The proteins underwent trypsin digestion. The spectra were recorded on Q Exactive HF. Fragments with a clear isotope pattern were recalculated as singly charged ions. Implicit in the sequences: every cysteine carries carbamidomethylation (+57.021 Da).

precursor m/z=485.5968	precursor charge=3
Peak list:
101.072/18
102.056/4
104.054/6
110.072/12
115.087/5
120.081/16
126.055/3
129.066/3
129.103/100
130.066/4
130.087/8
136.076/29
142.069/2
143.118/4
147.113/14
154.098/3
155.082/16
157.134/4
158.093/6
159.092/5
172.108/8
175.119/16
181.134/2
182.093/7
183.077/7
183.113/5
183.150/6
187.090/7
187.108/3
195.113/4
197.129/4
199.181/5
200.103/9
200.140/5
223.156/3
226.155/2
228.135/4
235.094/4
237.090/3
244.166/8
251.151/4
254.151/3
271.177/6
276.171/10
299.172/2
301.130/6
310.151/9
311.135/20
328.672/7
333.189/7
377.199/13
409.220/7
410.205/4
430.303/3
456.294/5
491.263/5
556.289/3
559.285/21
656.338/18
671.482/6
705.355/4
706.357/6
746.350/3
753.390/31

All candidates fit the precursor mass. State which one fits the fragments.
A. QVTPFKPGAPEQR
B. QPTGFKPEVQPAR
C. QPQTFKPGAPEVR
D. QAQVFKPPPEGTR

D (QAQVFKPPPEGTR).

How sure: secure
Fragment matches: 175.119 [y1], 333.189 [y3], 559.285 [y5], 656.338 [y6], 328.672 [y6^2], 753.390 [y7], 377.199 [y7^2], 200.103 [b2], 158.093 [y1-17], 182.093 [b2-18], 183.077 [b2-17], 310.151 [b3-18], 311.135 [b3-17], 409.220 [b4-18], 410.205 [b4-17], 556.289 [b5-18], 101.072 [a1], 172.108 [a2], 195.113 [int. PP], 200.140 [int. QV-28], 226.155 [int. KP], 228.135 [int. QV], 276.171 [int. FK], 299.172 [int. AQV], 102.056 [immonium E], 120.081 [immonium F]